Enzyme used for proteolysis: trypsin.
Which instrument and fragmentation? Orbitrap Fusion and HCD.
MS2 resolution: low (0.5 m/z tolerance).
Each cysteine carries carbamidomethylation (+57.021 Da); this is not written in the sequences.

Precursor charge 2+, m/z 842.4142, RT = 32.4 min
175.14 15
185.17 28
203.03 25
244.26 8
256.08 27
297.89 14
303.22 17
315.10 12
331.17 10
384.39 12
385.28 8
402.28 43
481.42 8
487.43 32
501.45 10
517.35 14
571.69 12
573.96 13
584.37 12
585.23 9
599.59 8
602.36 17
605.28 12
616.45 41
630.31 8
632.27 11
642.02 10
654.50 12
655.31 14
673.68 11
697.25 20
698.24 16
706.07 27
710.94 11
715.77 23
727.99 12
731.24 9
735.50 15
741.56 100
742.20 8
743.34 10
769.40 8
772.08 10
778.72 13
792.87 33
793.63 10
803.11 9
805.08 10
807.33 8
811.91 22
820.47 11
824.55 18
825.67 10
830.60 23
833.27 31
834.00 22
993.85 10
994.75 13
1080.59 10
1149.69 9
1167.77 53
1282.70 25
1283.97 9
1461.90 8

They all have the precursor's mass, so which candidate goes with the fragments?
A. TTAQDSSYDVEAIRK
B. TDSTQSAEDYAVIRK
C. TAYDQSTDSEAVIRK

A fits best. Matches (b and y ions) = 17 for A, 4 for B and 3 for C.

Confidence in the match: 0.99
Assigned peaks:
- 175.14: a2
- 185.17: b2-H2O
- 203.03: b2
- 256.08: b3-H2O
- 303.22: y2
- 384.39: b4-H2O
- 402.28: b4
- 487.43: y4
- 517.35: b5
- 584.37: y10++
- 616.45: y5
- 642.02: y11++
- 706.07: y12++
- 741.56: y13++
- 769.40: b14++
- 830.60: y7
- 833.27: prec-H2O++
- 993.85: y8
- 1080.59: y9
- 1149.69: y10-H2O
- 1167.77: y10
- 1282.70: y11